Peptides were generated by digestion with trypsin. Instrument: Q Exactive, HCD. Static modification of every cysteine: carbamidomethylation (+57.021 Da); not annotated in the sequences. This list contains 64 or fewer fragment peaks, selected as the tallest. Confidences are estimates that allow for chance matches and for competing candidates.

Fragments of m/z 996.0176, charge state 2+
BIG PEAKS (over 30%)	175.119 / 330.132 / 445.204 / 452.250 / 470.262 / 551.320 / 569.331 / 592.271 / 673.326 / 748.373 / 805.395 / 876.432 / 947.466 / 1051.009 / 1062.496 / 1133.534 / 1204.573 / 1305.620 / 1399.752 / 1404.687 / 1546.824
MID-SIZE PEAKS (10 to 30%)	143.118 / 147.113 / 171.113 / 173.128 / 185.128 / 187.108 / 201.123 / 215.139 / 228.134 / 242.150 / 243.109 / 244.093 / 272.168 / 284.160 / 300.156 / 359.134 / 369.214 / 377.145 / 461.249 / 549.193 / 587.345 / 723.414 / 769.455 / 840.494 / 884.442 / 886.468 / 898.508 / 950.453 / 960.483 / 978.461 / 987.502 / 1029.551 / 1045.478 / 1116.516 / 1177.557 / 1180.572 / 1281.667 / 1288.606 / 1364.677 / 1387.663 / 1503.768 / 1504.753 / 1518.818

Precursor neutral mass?
1990.021 Da, the result of (m/z minus 1.00728) times 2.

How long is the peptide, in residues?
20 residues long.

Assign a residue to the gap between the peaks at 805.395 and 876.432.
Gap of 71.037 observed, consistent with residue mass 71.037 for alanine (A).

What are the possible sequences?
SVVTTVVTAADAAGRFPSQN
Estimated confidence: very strong, 99%
Runners-up: -

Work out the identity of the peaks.
1404.687 → y14+
1305.620 → y13+
1133.534 → y11+
445.204 → y4+
805.395 → y7+
1062.496 → y10+
569.331 → b6-H2O+
1204.573 → y12+
1399.752 → b15+
592.271 → y5+
1546.824 → b16+
947.466 → y9+
470.262 → b5-H2O+
876.432 → y8+
748.373 → y6+
201.123 → internal-VT
187.108 → b2+
987.502 → precursor-NH3++
587.345 → b6+
1387.663 → y14-NH3+
1503.768 → y15+
244.093 → y2-NH3+
243.109 → y2-H2O+
173.128 → internal-VT-CO
1116.516 → y11-NH3+
1518.818 → a16+
1045.478 → y10-NH3+
369.214 → b4-H2O+

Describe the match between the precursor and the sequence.
Theory gives m/z 996.0133; the error is then +4.4 ppm.

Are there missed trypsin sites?
Yes, 1: after R15.

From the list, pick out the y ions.
y4, y5, y6, y7, y8, y9, y10, y11, y12, y13, y14 and y15.